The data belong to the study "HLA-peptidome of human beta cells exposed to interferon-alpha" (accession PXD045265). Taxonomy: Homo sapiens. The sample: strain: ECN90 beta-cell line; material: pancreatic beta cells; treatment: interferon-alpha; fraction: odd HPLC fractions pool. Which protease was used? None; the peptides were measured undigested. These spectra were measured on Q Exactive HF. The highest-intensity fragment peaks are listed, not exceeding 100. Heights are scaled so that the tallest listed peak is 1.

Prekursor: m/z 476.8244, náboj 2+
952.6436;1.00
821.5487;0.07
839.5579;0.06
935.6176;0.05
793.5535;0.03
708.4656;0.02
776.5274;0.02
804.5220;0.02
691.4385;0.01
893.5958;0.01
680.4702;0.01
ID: RRGKPLIL
Posterior probability: 90%
Mods: none; Formula: C43H81N15O9; Monoisotopic mass: 951.6342 Da; Backbone bonds with an ion: 2 of 7; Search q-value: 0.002; Protein: MAX gene-associated protein (MGA, Q8IWI9); Location: 2566-2573; Observed mass: 951.634 Da
Labelled peaks: b(6) at 708.4656, b(7) at 821.5487, b(6)-NH3 at 691.4385, b(7)-NH3 at 804.5220, a(6) at 680.4702, a(7) at 793.5535, parent at 952.6436